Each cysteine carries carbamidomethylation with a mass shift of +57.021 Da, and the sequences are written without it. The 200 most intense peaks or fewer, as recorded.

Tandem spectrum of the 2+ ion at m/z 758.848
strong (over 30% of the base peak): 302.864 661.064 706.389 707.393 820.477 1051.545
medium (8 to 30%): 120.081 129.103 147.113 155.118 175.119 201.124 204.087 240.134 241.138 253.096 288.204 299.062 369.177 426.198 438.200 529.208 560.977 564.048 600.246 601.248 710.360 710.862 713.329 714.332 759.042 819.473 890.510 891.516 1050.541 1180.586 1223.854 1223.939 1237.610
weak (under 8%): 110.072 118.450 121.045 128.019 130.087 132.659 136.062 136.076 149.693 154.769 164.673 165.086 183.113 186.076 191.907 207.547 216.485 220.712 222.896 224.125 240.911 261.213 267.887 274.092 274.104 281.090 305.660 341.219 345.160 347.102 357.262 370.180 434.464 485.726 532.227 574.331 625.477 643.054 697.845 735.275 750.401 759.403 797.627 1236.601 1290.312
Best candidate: S(+79.97)IGECALPSAYIR
Confidence in the match: secure, 99%
Other possibilities: none
Formula: C62H102N17O23PS; Monoisotopic mass: 1515.6793 Da; Matched intensity: 32%; Bonds covered: 7 of 12; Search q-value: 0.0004; Protein match: Isoform 3 of Ral GTPase-activating protein subunit alpha-1 (RALGAPA1, Q6GYQ0-3); Location: 761-773; Order taken from the database: S1-I2, G3-E4, P8-Y11
Matched peaks: 175.119 (y1); 288.204 (y2); 706.389 (y6); 819.473 (y7); 890.510 (y8); 1050.541 (y9); 1236.601 (y11); 281.090 (b2); 183.113 (b2-H3PO4); 240.134 (b3-H3PO4); 369.177 (b4-H3PO4); 529.208 (b5-H3PO4); 600.246 (b6-H3PO4); 713.329 (b7-H3PO4); 253.096 (a2); 345.160 (internal CAL); 347.102 (internal GEC); 136.076 (immonium Y); 241.138 (b3-H3PO4 M+1); 370.180 (b4-H3PO4 M+1); 601.248 (b6-H3PO4 M+1)

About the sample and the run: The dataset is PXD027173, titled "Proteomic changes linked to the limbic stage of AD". The sample analysed here came from Homo sapiens. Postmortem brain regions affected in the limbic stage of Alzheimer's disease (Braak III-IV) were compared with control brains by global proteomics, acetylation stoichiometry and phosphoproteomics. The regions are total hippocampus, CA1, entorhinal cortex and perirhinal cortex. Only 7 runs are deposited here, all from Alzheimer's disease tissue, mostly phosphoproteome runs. Enzyme: trypsin. Fragmentation by HCD; spectra measured on Q Exactive HF.